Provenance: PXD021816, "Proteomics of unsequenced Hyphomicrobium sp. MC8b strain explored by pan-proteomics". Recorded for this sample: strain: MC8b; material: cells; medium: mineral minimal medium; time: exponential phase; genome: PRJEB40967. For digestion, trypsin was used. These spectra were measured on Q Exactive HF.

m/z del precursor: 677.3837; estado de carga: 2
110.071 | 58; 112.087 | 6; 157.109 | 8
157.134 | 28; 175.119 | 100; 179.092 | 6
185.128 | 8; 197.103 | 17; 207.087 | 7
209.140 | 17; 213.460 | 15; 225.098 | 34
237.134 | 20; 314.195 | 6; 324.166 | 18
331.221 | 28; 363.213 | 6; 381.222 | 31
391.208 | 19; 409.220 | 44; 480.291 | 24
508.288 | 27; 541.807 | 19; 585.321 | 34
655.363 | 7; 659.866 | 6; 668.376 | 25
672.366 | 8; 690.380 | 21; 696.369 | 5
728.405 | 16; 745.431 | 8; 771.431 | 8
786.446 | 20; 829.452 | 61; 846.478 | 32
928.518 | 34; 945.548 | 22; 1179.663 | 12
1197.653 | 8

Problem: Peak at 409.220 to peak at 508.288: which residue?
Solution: Between the peaks lies a gap of 99.068, matching valine (V), for which the residue mass is 99.068.

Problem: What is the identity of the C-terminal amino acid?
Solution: Arginine (R)

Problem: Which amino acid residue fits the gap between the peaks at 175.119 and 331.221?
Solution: They sit 156.102 apart, and that matches arginine (R) (residue mass 156.101).

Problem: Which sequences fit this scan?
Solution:
1. ALSHVTSVVERR: confident

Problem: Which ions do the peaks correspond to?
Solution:
175.119	y1+ +R
331.221	y2+ +R
745.431	y6+
846.478	y7+ +T
945.548	y8+ +V
541.807	y9++ +H
585.321	y10++ +S
185.128	b2+ +AL
409.220	b4+ +SH
508.288	b5+ +V
696.369	b7+ +TS
157.109	y1-H2O+
314.195	y2-NH3+
728.405	y6-NH3+
829.452	y7-NH3+
928.518	y8-NH3+
391.208	b4-H2O+
157.134	a2+
381.222	a4+
480.291	a5+
668.376	precursor-H2O++
197.103	internal SH-CO
207.087	internal SH-H2O
209.140	internal HV-CO
225.098	internal SH
237.134	internal HV
324.166	internal SHV
110.071	H immonium
112.087	R-NH3 immonium

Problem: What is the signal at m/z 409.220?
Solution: The ion observed at m/z 409.220 is b4+. It represents the first 4 residues (ALSH), charge 1+.